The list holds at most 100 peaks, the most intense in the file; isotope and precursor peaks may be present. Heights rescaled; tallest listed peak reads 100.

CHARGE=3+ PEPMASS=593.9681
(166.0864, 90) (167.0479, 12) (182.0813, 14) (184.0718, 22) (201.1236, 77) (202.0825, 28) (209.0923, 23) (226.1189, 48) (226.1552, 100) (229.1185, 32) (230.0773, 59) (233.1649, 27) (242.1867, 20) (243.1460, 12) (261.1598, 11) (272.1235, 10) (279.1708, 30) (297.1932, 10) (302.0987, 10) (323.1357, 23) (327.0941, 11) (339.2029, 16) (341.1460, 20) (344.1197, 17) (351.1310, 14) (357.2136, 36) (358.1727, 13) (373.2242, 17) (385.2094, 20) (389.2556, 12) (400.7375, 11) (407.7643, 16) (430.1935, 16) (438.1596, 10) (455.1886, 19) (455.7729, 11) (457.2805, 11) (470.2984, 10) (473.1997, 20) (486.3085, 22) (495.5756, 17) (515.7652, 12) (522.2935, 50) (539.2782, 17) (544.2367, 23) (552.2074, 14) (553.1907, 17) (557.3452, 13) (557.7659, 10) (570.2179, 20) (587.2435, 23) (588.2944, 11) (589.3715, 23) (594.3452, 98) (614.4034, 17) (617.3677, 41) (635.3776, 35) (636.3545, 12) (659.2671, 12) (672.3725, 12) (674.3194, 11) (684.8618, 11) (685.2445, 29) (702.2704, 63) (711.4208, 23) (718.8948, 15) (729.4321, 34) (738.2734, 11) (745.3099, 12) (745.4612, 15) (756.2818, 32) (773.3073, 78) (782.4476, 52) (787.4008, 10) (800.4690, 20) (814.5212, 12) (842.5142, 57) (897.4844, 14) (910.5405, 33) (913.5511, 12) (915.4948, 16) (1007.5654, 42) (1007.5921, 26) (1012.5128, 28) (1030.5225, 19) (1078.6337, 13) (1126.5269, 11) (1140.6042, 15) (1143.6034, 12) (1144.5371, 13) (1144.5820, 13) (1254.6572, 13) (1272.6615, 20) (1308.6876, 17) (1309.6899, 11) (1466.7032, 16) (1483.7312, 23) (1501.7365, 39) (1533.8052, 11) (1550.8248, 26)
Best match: NDNKDDAPKFIKDLF (prob. 99%)
Modified residues: none
Formula: C80H122N20O26
Precursor mass error: -0.8 ppm
Share of listed intensity explained: 48%
Bond coverage: 12 of 14
Protein match: Protein BCCIP homolog (ZK1127.4, Q23402)
Precursor neutral mass: 1778.882 Da
Order taken from the database: N1-D2, K12-D13
Fragment annotation: y1 166.0864 | y2 279.1708 | y4 522.2935 | y5 635.3776 | y6 782.4476 | y7 910.5405 | y7^2 455.7729 | y8 1007.5921 | y9 1078.6337 | y11 1308.6876 | y12^2 718.8948 | y13 1550.8248 | b2 230.0773 | b3 344.1197 | b5 587.2435 | b6 702.2704 | b7 773.3073 | b13 1501.7365 | y2-H2O 261.1598 | y5-H2O 617.3677 | y13-NH3 1533.8052 | b3-NH3 327.0941 | b4-NH3 455.1886 | b5-NH3 570.2179 | b6-NH3 685.2445 | b7-NH3 756.2818 | b13-H2O 1483.7312 | a2 202.0825 | a7 745.3099 | precursor-NH3^3 588.2944 | internal APK 297.1932 | internal DDA 302.0987 | internal IKD 357.2136 | internal DNK 358.1727 | internal PKF 373.2242 | internal KFI 389.2556 | internal KDDA 430.1935 | internal IKDL 470.2984 | internal DNKD 473.1997 | internal PKFI 486.3085 | internal PKFIK 614.4034 | internal PKFIKD 729.4321 | y11 13C 1309.6899

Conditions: The sample comes from Caenorhabditis elegans. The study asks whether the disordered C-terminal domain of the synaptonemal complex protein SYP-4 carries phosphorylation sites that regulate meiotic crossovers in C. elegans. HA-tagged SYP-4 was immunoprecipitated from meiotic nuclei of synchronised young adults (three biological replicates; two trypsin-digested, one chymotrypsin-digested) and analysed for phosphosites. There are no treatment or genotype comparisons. Sample details: strain: syp-4::ha(ie29); gfp::cosa-1(meIs8); genotype: HA-tagged SYP-4, GFP-tagged COSA-1; material: meiotic nuclei from germline; time: young adult (48 hours after L1); medium: peptone-enriched nematode growth medium with E. coli OP50; treatment: bait: anti-HA antibody (SYP-4::HA); extract: anti-HA immunoprecipitation, in-gel digestion. Digestion protease: chymotrypsin.